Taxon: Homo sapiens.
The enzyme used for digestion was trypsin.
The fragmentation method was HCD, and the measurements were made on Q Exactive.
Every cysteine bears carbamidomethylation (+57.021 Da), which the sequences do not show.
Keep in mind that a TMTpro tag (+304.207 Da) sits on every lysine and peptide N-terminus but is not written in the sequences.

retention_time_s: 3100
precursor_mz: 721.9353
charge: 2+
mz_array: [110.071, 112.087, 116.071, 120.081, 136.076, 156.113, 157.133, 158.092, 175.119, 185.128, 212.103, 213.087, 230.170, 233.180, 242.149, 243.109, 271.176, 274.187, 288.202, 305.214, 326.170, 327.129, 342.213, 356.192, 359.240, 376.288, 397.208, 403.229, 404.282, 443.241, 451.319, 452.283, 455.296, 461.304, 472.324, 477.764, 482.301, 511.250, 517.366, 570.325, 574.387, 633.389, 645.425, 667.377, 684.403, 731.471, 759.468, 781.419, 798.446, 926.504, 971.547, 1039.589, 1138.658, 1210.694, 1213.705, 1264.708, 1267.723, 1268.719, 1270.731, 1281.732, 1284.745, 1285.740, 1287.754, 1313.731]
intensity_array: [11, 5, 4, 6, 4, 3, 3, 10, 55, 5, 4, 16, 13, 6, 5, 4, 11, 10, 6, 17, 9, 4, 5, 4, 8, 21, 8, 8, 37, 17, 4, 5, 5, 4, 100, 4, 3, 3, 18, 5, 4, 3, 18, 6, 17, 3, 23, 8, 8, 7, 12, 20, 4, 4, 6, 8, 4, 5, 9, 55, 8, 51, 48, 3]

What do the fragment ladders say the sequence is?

Precursor: m/z 721.9353; charge: 2+; neutral mass: 1441.856 Da.

y series, read from the C-terminus, beginning at water plus a proton (19.018):
y1 175.119: +156.101 = R
y2 288.202: +113.083 = L/I
y3 359.240: +71.038 = A
y4 472.324: +113.084 = L/I
y6 684.403: +212.079 = possibly D + P
y7 798.446: +114.043 = N
y8 926.504: +128.058 = Q
y9 1039.589: +113.085 = L/I
From the last y ion to the whole peptide (MH+): 403.27 = V with the terminal +304.21

Reading from the N-terminal end, the b series starts at a proton (1.007):
b1 404.282: +403.275 = V with the terminal +304.21
b2 517.366: +113.084 = L/I
b3 645.425: +128.059 = Q
b4 759.468: +114.043 = N
b6 971.547: +212.079 = possibly D + P

Partial sequence: VLQN(212.079 Da)LALR. L is written for L/I.

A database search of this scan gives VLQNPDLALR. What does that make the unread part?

The gap of 212.079 is PD, calculated 212.080.
Its calculated mass is 1441.858 Da, and the precursor gives 1441.856.

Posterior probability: 0.99
Identified fragments: y1 175.119, y2 288.202, y3 359.240, y4 472.324, y6 684.403, y7 798.446, y8 926.504, y9 1039.589, b1 404.282, b2 517.366, b3 645.425, b4 759.468, b6 971.547, y1-17 158.092, y2-17 271.176, y3-17 342.213, y4-17 455.296, y5-17 570.325, y6-17 667.377, y7-17 781.419, a1 376.288, a4 731.471, internal LA-28 157.133, internal LA 185.128, internal NP 212.103, internal PD 213.087, internal LQ 242.149, internal QN 243.109, internal PDL 326.170, internal NPD 327.129, internal LQN 356.192, internal PDLA 397.208, imm R-17 112.087, tag ion 305.214